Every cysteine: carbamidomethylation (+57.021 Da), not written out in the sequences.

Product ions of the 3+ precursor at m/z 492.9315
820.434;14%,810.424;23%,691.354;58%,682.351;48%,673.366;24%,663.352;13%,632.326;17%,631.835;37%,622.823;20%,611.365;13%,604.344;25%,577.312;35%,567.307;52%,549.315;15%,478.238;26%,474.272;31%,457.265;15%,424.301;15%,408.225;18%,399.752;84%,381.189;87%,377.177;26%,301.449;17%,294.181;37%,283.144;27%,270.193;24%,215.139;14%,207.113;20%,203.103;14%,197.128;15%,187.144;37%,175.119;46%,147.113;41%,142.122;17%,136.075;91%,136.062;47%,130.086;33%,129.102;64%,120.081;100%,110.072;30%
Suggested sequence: ITEGYDGLTVRPR
Certainty: 99%
Other contenders: none
Modifications: none
Molecular formula: C64H105N19O21
Theoretical neutral mass: 1475.7732 Da
Explained intensity: 34%
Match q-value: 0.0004
Observed mass: 1475.773 Da
Assigned peaks:
Y immonium: 136.075
y1: 175.119
a2: 187.144
b2-H2O: 197.128
b2: 215.139
y7^2: 399.752
y8^2: 457.265
y10^2: 567.307
y5-NH3: 611.365
y11-H2O^2: 622.823
y11^2: 631.835
y12^2: 682.351

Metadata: The sample derives from Sus scrofa domesticus. The peptides result from digestion with trypsin. Spectra from Q Exactive HF, fragmentation method HCD.